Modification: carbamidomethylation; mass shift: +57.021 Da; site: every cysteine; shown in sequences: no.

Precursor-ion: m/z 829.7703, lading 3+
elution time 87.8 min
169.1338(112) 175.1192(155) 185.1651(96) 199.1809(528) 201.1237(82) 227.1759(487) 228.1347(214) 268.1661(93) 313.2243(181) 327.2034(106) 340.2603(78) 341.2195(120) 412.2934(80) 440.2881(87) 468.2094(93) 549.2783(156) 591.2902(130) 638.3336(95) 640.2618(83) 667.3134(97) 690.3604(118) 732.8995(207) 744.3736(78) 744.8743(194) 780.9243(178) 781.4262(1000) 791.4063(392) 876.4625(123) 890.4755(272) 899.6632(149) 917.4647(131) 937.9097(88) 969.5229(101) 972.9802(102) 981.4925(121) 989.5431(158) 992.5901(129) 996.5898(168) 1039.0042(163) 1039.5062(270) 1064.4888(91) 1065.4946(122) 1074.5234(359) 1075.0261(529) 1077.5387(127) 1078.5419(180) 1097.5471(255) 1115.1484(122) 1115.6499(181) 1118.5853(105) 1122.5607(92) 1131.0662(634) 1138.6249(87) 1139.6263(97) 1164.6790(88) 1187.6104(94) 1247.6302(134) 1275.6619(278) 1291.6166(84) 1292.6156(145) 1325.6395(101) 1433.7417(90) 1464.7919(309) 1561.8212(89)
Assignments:
1131.07  y19²⁺
1075.03  y18²⁺ 13C
199.18  a2
227.18  b2
791.41  y6
1074.52  y18²⁺
890.48  y7
1039.51  y17²⁺ 13C
1039.00  y17²⁺
989.54  y8
175.12  y1
1247.63  y10
917.46  y15²⁺
591.29  y4
981.49  y16²⁺
690.36  y5
1118.59  y9
972.98  y16-NH3²⁺
1187.61  y20²⁺
1122.56  y19-NH3²⁺
340.26  b3
Call: ILLADQGQSWKEEVVTVETWR - high
Modifications: none; Precursor mass error: +3.4 ppm; Matched intensity: 44%

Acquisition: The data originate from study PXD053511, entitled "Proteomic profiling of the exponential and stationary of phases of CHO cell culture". Source organism: Cricetulus griseus. Conditions of this sample: strain: CHO-K1GS (non-antibody producing); material: cell pellet; medium: CD FortiCHO with 4 mM L-glutamine; treatment: cycloheximide before harvest; dose: 100 µg/ml for 5 min; time: 96 h (exponential phase). Digestion was done with trypsin. Acquisition details: instrument Orbitrap Eclipse, fragmentation HCD.